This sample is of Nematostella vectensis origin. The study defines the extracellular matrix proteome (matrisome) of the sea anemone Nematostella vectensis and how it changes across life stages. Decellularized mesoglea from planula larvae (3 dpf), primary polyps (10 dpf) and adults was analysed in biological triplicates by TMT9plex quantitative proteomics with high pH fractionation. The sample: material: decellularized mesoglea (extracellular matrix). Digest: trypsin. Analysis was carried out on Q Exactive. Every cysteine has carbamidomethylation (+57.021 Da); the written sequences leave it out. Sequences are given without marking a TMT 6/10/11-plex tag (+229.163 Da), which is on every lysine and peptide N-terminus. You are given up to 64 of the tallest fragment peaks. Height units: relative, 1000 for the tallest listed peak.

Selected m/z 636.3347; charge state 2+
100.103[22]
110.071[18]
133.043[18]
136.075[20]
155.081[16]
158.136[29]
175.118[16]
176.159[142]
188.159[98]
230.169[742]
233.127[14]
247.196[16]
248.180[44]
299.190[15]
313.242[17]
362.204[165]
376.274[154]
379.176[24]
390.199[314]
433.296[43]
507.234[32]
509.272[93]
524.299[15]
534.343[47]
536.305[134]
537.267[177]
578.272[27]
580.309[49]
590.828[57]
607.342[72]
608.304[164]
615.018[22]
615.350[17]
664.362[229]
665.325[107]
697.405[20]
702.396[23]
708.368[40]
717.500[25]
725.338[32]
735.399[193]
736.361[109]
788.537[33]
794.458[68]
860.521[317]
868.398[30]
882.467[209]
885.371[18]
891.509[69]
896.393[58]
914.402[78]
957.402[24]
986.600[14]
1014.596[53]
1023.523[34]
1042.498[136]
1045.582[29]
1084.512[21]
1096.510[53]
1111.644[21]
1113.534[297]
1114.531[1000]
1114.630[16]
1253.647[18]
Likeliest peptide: CFAGACK
Assignment confidence: near certain
Modifications: only the fixed ones | Chemical formula: C49[13C]8H92N12[15N]2O14S2 | Bonds covered: 6 of 6 | Measured neutral mass: 1270.655 Da | Stretches of unproven order: none
Annotated peaks:
imm(C(cam)): 133.04
tag ion: 230.17
a(1): 362.20
y(1): 376.27
b(1): 390.20
a(2): 509.27
y(2): 536.31
b(2): 537.27
a(3): 580.31
y(3): 607.34
b(3): 608.30
y(4): 664.36
b(4): 665.33
a(5): 708.37
y(5): 735.40
b(5): 736.36
a(6): 868.40
y(6): 882.47
b(6): 896.39